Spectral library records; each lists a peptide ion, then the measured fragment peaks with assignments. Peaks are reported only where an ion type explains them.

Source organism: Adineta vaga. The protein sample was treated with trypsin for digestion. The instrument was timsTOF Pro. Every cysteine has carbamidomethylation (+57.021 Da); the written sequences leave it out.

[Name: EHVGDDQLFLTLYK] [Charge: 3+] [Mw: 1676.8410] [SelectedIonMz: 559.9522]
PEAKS
	215.140 : 11 "internal LT"
	267.112 : 11 "b(2)"
	310.179 : 12 "y(2)"
	318.126 : 7 "b(6)-H2O 2+"
	344.196 : 8 "internal FLT-H2O"
	362.209 : 10 "internal FLT"
	366.181 : 14 "b(3)"
	382.154 : 8 "b(7)-H2O 2+"
	423.197 : 10 "b(4)"
	520.214 : 14 "b(5)-H2O"
	524.308 : 32 "y(4)"
	637.396 : 60 "y(5)"
	653.259 : 49 "b(6)"
	753.321 : 19 "a(7)"
	763.288 : 9 "b(7)-H2O"
	781.311 : 86 "b(7)"
	784.458 : 100 "y(6)"
	876.395 : 6 "b(8)-H2O"
	894.400 : 21 "b(8)"
	897.539 : 23 "y(7)"
	1041.473 : 7 "b(9)"
END
Certainty: near certain

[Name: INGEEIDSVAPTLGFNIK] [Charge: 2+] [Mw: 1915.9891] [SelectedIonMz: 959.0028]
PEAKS
	260.198 : 10 "y(2)"
	374.238 : 13 "y(3)"
	414.203 : 9 "b(4)"
	430.156 : 16 "internal NGEE"
	515.244 : 11 "a(5)"
	525.231 : 8 "b(5)-H2O"
	526.214 : 20 "b(5)-NH3"
	543.240 : 38 "b(5)"
	578.331 : 23 "y(5)"
	639.297 : 16 "b(6)-NH3"
	656.327 : 26 "b(6)"
	691.414 : 14 "y(6)"
	771.353 : 14 "b(7)"
	858.384 : 14 "b(8)"
	889.513 : 100 "y(8)"
	940.432 : 23 "b(9)-NH3"
	949.998 : 14 "p-H2O 2+"
	950.496 : 20 "p-NH3 2+"
	1010.477 : 17 "b(10)-H2O"
	1011.474 : 18 "b(10)-NH3"
	1028.496 : 24 "b(10)"
	1059.616 : 13 "y(10)"
	1146.651 : 11 "y(11)"
	1147.650 : 13 "y(11) isotope"
	1261.681 : 25 "y(12)"
END
Certainty: near certain

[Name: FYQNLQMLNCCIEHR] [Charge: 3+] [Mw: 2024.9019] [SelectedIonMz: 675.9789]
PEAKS
	283.143 : 37 "a(2)"
	311.142 : 37 "b(2)"
	312.177 : 24 "y(2)"
	356.195 : 43 "internal QNL"
	439.200 : 22 "b(3)"
	441.222 : 50 "y(3)"
	553.248 : 24 "b(4)"
	616.771 : 41 "y(9) 2+"
	649.300 : 27 "b(5)-NH3"
	666.335 : 27 "b(5)"
	672.288 : 24 "y(10)-NH3 2+"
	672.791 : 37 "y(10)-NH3 2+ isotope"
	680.802 : 42 "y(10) 2+"
	714.335 : 59 "y(5)"
	728.840 : 18 "y(11)-NH3 2+"
	737.337 : 61 "y(11) 2+"
	794.365 : 41 "y(12) 2+"
	794.383 : 18 "b(6)"
	794.864 : 61 "y(12) 2+ isotope"
	849.392 : 18 "y(13)-H2O 2+"
	849.884 : 76 "y(13)-NH3 2+"
	858.394 : 68 "y(13) 2+"
	874.364 : 100 "y(6)"
	988.411 : 92 "y(7)"
	1101.497 : 54 "y(8)"
	1232.529 : 21 "y(9)"
	1360.588 : 18 "y(10)"
END
Certainty: near certain

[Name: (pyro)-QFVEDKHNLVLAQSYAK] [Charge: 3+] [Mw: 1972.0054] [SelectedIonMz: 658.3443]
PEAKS
	468.246 : 15 "y(4)"
	491.227 : 73 "b(8) 2+"
	547.767 : 54 "b(9) 2+"
	579.279 : 10 "y(5)-NH3"
	596.308 : 18 "y(5)"
	597.306 : 29 "b(10) 2+"
	622.344 : 9 "y(11) 2+"
	652.340 : 11 "p-H2O 3+"
	653.844 : 14 "b(11) 2+"
	667.340 : 81 "y(6)"
	743.905 : 21 "y(13) 2+"
	780.427 : 100 "y(7)"
	808.428 : 38 "y(14) 2+"
	849.388 : 16 "b(7)-H2O"
	879.493 : 46 "y(8)"
	981.446 : 12 "b(8)"
	992.591 : 9 "y(9)"
END
Certainty: near certain

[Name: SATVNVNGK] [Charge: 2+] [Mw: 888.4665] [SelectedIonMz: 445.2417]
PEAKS
	214.117 : 6 "internal VN"
	242.112 : 8 "b(3)-H2O"
	260.123 : 4 "b(3)"
	301.154 : 6 "y(3)-NH3"
	313.188 : 6 "internal VNV"
	315.168 : 12 "internal TVN"
	318.178 : 19 "y(3)"
	392.718 : 4 "y(8)-H2O 2+"
	400.220 : 11 "y(4)-NH3"
	417.249 : 24 "y(4)"
	436.237 : 6 "p-H2O 2+"
	514.264 : 14 "y(5)-NH3"
	531.289 : 100 "y(5)"
	554.299 : 7 "b(6)-H2O"
	613.332 : 9 "y(6)-NH3"
	630.358 : 65 "y(6)"
	713.389 : 5 "y(7)-H2O"
	714.378 : 7 "y(7)-NH3"
	731.405 : 79 "y(7)"
	802.438 : 8 "y(8)"
END
Certainty: near certain